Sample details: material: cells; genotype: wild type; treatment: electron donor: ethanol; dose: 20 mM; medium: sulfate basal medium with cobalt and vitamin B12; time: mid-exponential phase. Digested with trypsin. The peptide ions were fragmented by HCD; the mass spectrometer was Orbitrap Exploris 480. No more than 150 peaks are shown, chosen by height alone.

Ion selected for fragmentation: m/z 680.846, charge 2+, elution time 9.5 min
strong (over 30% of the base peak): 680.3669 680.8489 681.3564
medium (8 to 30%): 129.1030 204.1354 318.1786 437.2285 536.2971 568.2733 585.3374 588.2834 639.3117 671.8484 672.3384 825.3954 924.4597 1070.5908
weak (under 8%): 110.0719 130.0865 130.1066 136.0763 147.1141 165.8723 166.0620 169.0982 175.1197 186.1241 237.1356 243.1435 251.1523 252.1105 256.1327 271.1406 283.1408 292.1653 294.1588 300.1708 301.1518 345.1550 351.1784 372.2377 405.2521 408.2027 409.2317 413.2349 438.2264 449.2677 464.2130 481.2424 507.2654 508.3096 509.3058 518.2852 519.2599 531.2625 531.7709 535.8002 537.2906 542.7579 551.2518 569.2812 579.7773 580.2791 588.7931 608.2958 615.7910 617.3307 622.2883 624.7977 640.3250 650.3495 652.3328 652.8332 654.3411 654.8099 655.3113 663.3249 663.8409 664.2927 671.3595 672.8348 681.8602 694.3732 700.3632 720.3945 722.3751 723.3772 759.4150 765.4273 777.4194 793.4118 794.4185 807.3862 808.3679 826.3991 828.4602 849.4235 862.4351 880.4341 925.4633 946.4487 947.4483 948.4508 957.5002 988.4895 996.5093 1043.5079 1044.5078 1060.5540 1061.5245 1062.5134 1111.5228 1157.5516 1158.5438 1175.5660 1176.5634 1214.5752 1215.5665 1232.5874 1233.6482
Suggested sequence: GKGGHVWASYNGK
Match probability: 0.99
Modifications: none
Intensity explained: 45%
Bond coverage: 12 of 12
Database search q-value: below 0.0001
From protein: mRNA interferase (C3Y92_20565, A0A4V0YRG0)
Residues: 22-34
Precursor neutral mass: 1359.677 Da
Order taken from the database: none
Interpreted peaks: 110.0719 imm(H); 129.1030 y1-H2O; 130.0865 y1-NH3; 130.1066 y1-H2O iso1; 136.0763 imm(Y); 147.1141 y1; 169.0982 b2-NH3; 186.1241 b2; 204.1354 y2; 237.1356 HV internal; 243.1435 b3; 252.1105 GGH internal; 283.1408 b4-NH3; 294.1588 GHV internal; 300.1708 b4; 301.1518 y3-NH3; 318.1786 y3; 345.1550 WAS internal; 351.1784 GGHV internal; 409.2317 a5; 437.2285 b5; 464.2130 y4-NH3; 481.2424 y4; 518.2852 b6-H2O; 531.2625 y9++; 536.2971 b6; 551.2518 y5-NH3; 568.2733 y5; 569.2812 y5 iso1; 579.7773 y11-NH3++; 580.2791 y11-NH3++ iso1; 588.2834 y11++; 622.2883 y6-NH3; 639.3117 y6; 652.3328 y12++; 652.8332 y12++ iso1; 672.3384 precursor-NH3++; 672.8348 precursor-NH3++ iso1; 722.3751 b7; 723.3772 b7 iso1; 793.4118 b8; 794.4185 b8 iso1; 807.3862 y7-H2O; 808.3679 y7-NH3; 825.3954 y7; 826.3991 y7 iso1; 862.4351 b9-H2O; 880.4341 b9; 924.4597 y8; 925.4633 y8 iso1; 1043.5079 b10; 1044.5078 b10 iso1; 1061.5245 y9; 1157.5516 b11; 1175.5660 y11; 1176.5634 y11 iso1; 1214.5752 b12
Another precursor seems to contribute: KYIEKDPALER (2+), giving 175.1197 y1; 292.1653 b2; 405.2521 b3; 585.3374 y5; 700.3632 y6; 777.4194 b6; 828.4602 y7; 957.5002 y8; 1070.5908 y9; 1233.6482 y10